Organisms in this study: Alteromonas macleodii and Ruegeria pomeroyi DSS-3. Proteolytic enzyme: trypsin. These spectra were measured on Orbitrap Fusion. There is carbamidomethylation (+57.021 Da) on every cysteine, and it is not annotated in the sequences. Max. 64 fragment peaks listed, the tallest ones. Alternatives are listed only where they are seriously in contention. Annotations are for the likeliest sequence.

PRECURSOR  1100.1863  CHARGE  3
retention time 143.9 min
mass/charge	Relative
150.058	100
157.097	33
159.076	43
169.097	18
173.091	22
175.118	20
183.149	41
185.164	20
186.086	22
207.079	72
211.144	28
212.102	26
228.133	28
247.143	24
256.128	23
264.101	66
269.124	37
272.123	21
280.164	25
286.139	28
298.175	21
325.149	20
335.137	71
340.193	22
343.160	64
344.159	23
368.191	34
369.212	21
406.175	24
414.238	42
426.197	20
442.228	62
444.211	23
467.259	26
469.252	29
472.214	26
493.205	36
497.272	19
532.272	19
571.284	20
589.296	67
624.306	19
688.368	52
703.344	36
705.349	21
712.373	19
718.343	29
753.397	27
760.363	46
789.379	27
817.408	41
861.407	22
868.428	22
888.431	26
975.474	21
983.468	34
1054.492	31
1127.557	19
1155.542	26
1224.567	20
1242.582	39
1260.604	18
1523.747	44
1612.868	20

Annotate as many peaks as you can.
[(150.058, "y1"), (207.079, "y2"), (264.101, "y3"), (335.137, "y4"), (406.175, "y5"), (493.205, "y6"), (703.344, "y8"), (760.363, "y9"), (861.407, "y10"), (157.097, "b2"), (228.133, "b3"), (343.160, "b4"), (442.228, "b5"), (589.296, "b6"), (688.368, "b7"), (817.408, "b8"), (1260.604, "b13"), (325.149, "b4-H2O"), (571.284, "b6-H2O"), (159.076, "int SA"), (183.149, "int PL-CO"), (186.086, "int NA"), (211.144, "int PL"), (247.143, "int VF"), (256.128, "int TGP"), (280.164, "int PLS-H2O"), (286.139, "int VAD"), (298.175, "int PLS"), (369.212, "int TGPL"), (497.272, "int PLSAAG")]

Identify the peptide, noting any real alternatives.
GVADVFVEAGSIDSALDTYENAVNTGPLSAAGGM
Estimated confidence: 98%
Other candidates: none found

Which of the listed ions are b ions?
b2, b3, b4, b5, b6, b7, b8 and b13.

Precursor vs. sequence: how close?
The calculated value is m/z 1100.1855, and the resulting error is +0.7 ppm.